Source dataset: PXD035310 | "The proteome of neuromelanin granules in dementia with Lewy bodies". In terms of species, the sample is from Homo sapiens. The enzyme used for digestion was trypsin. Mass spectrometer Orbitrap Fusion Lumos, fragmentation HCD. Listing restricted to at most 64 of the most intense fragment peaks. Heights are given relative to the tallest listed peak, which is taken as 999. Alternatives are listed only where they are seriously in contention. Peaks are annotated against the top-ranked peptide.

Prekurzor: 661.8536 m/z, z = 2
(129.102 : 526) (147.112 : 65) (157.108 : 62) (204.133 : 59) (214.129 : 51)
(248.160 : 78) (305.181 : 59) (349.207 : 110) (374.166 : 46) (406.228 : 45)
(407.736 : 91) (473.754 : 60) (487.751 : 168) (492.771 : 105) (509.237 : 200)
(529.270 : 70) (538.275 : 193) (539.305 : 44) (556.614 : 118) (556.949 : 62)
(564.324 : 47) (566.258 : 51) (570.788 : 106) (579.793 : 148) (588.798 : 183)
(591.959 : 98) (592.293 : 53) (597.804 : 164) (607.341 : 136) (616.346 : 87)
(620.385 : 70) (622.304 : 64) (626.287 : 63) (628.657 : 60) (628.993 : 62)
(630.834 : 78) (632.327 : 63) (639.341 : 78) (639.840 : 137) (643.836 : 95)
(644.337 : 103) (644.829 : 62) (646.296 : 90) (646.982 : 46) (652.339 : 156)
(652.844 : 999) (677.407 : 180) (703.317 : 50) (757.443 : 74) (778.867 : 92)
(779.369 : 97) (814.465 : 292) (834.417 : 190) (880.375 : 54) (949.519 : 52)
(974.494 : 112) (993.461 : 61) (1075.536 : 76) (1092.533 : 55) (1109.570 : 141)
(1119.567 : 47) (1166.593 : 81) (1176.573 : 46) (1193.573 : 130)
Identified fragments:
147.11: y1 +K
248.16: y2 +T
349.21: y3 +T
509.24: y4 +C(cam)
646.30: y5 +H
1109.57: y10
214.13: b1 +(cam)-R
564.32: b5
677.41: b6 +L
814.47: b7 +H
407.74: b7++
974.49: b8 +C(cam)
487.75: b8++
1075.54: b9 +T
538.28: b9++
588.80: b10++ +T
129.10: y1-H2O
529.27: b9-H2O++
579.79: b10-H2O++
652.84: parent-H2O++
Ranking:
1) (cam)-RPPGVLHC(cam)TTK - moderate
Observed mass: 1321.693 Da